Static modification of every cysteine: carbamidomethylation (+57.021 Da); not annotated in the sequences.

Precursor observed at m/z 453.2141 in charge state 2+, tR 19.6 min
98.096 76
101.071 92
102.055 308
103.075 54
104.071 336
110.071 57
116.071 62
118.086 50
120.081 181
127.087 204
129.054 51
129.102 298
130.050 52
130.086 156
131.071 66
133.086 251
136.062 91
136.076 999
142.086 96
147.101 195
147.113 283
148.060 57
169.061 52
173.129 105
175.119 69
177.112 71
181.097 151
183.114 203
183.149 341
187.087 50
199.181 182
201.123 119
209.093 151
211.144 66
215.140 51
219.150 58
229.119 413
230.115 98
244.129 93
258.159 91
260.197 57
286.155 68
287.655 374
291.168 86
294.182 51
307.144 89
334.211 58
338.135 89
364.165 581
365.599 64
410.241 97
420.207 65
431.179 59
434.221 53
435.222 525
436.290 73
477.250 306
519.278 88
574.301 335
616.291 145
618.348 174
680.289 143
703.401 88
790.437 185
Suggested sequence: (-17.03)-QGYPIGCK, 99%
PTMs: cyclisation to pyroglutamate on the N-terminus
Chemical formula: C40H60N10O12S
Precursor error: +2.6 ppm
Share of listed intensity explained: 35%
Cleavages seen: 6 of 7
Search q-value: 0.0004
From protein: Large ribosomal subunit protein uL5 (rplE, P62401)
Neutral mass: 904.414 Da
Peak identities:
Q immonium 101.07
y1-H2O 129.10
y1-NH3 130.09
Y immonium 136.08
y1 147.11
b2 169.06
y5^2+ 287.66
y2 307.14
y3 364.17
y4 477.25
y5 574.30
Another precursor seems to contribute: VWVVEGSK [z=2] - b2 286.16, y3 291.17, y4 420.21, y5 519.28, y6 618.35

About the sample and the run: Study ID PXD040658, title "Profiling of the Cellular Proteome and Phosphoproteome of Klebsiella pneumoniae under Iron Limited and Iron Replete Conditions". The analysed material came from Escherichia coli. Sample details: strain: ATCC 700721; material: cells; treatment: iron replete (10 µM FeSO4); medium: M9 minimal medium; extract: phosphopeptide enrichment (TiO2). Enzyme used for proteolysis: trypsin. Acquisition: HCD on Orbitrap Exploris 240.